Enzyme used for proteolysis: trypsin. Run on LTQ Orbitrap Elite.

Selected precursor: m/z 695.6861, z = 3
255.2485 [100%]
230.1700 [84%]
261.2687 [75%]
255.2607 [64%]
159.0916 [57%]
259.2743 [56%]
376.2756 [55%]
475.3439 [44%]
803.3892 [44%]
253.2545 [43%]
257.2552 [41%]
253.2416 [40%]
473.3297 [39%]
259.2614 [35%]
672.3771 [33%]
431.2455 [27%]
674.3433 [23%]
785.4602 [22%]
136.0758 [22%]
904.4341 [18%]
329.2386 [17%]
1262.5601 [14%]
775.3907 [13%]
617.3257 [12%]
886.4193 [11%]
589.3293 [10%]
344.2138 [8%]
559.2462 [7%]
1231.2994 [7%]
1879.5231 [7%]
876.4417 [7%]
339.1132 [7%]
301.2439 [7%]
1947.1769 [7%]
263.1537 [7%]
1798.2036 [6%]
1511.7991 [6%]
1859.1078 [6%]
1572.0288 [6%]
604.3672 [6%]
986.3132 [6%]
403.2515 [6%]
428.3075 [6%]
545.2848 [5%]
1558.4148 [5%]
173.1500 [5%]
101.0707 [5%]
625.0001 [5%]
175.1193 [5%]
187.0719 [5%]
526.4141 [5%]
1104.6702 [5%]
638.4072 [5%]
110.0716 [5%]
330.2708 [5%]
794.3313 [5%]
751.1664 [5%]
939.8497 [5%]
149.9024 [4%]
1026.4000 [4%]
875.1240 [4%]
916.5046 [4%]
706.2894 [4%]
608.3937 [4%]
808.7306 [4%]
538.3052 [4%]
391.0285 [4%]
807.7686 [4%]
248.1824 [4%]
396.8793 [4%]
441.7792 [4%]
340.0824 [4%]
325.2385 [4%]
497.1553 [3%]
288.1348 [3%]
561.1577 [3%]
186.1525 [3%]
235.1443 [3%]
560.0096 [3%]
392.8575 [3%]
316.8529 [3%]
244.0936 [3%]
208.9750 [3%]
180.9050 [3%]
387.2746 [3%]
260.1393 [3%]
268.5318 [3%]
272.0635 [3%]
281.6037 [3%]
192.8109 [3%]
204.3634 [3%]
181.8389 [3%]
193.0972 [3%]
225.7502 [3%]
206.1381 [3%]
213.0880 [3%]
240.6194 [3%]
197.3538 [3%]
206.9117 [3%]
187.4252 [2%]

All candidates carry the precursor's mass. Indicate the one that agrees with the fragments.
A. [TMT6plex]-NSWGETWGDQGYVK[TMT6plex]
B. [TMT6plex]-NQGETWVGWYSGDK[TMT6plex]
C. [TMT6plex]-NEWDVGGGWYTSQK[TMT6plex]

Candidate A.

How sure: very high, 99%
Labelled peaks: 376.2756 = y1+ | 475.3439 = y2+ | 638.4072 = y3+ | 344.2138 = b1+ | 431.2455 = b2+ | 617.3257 = b3+ | 674.3433 = b4+ | 803.3892 = b5+ | 904.4341 = b6+ | 1262.5601 = b9+ | 886.4193 = b6-H2O+ | 403.2515 = a2+ | 589.3293 = a3+ | 775.3907 = a5+ | 876.4417 = a6+ | 101.0707 = imm(Q) | 136.0758 = imm(Y) | 159.0916 = imm(W) | 230.1700 = whole tag
Likely interfering peptide: [TMT6plex]-VVEDLMPK[TMT6plex] (2+, m/z 694.91): 428.3075 = b2+ | 473.3297 = y2+ | 604.3672 = y3+ | 672.3771 = b4+ | 785.4602 = b5+ | 916.5046 = b6+